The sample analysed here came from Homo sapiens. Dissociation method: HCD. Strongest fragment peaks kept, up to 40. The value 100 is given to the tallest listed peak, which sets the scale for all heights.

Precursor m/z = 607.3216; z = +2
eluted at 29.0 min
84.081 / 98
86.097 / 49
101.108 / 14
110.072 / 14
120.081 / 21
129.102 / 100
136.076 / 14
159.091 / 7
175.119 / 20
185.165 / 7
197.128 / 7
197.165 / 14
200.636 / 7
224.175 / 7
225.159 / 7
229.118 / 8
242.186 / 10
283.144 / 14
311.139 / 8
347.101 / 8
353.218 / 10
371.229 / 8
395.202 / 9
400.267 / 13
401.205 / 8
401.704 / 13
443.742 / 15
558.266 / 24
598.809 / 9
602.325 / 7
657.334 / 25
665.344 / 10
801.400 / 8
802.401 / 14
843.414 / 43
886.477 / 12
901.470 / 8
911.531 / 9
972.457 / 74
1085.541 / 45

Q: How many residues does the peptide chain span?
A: 9 residues in total.

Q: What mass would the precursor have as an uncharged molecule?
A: In daltons, 1212.629, from (m/z − 1.00728) × 2.

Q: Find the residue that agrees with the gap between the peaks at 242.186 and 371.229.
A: The spacing of 129.043 matches glutamate (E), whose residue mass is 129.043.

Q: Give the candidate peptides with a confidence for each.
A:
#1 KLEWVYGYR 0.99

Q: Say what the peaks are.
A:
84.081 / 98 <immonium K-NH3>
86.097 / 49 <immonium L/I>
101.108 / 14 <a1>
110.072 / 14 <none>
120.081 / 21 <none>
129.102 / 100 <none>
136.076 / 14 <immonium Y>
159.091 / 7 <immonium W>
175.119 / 20 <y1>
185.165 / 7 <none>
197.128 / 7 <none>
197.165 / 14 <none>
200.636 / 7 <none>
224.175 / 7 <b2-H2O>
225.159 / 7 <b2-NH3>
229.118 / 8 <none>
242.186 / 10 <b2>
283.144 / 14 <none>
311.139 / 8 <none>
347.101 / 8 <none>
353.218 / 10 <b3-H2O>
371.229 / 8 <b3>
395.202 / 9 <y3>
400.267 / 13 <none>
401.205 / 8 <none>
401.704 / 13 <none>
443.742 / 15 <none>
558.266 / 24 <y4>
598.809 / 9 <parent-NH3²⁺>
602.325 / 7 <none>
657.334 / 25 <y5>
665.344 / 10 <none>
801.400 / 8 <none>
802.401 / 14 <none>
843.414 / 43 <y6>
886.477 / 12 <none>
901.470 / 8 <none>
911.531 / 9 <none>
972.457 / 74 <y7>
1085.541 / 45 <y8>

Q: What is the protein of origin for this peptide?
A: Echinoderm microtubule-associated protein-like 1 (EML1, O00423), residues 222 to 230 (other genes whose proteins hold it: 1).

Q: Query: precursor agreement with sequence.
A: That is an error of -0.4 ppm, since the calculated m/z is 607.3218.

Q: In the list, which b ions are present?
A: b2 and b3.

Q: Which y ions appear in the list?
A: y1, y3, y4, y5, y6, y7 and y8.